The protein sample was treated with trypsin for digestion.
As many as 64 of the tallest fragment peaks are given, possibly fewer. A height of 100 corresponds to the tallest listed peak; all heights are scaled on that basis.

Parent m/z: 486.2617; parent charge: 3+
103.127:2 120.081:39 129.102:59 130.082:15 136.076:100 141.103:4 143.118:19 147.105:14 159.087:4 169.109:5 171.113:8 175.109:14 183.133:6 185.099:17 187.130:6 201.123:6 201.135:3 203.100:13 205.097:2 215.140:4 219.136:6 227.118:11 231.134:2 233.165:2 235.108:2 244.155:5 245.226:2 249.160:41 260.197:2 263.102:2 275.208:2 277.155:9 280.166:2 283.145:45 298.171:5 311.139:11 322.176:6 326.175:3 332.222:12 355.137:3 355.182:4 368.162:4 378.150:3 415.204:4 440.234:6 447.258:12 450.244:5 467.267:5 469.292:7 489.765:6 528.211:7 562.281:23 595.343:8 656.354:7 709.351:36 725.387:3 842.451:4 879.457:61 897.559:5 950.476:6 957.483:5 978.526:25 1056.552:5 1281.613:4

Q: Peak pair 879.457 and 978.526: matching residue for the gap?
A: The gap comes to 99.069. The residue that fits is valine (V), residue mass 99.068.

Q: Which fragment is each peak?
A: 275.208: y(2); 447.258: y(4); 562.281: y(5); 709.351: y(6); 355.182: y(6)^2; 879.457: y(8); 440.234: y(8)^2; 978.526: y(9); 489.765: y(9)^2; 277.155: b(2); 129.102: y(1)-H2O; 249.160: a(2); 143.118: internal GL-CO; 171.113: internal GL; 201.123: internal TV; 215.140: internal LT; 235.108: internal FD-CO; 263.102: internal FD; 120.081: F immonium; 136.076: Y immonium

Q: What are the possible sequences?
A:
#1 YLTTVGLFDDGKK: 99%

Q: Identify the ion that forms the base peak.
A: m/z 136.076 represents Y immonium, namely the immonium ion of tyrosine.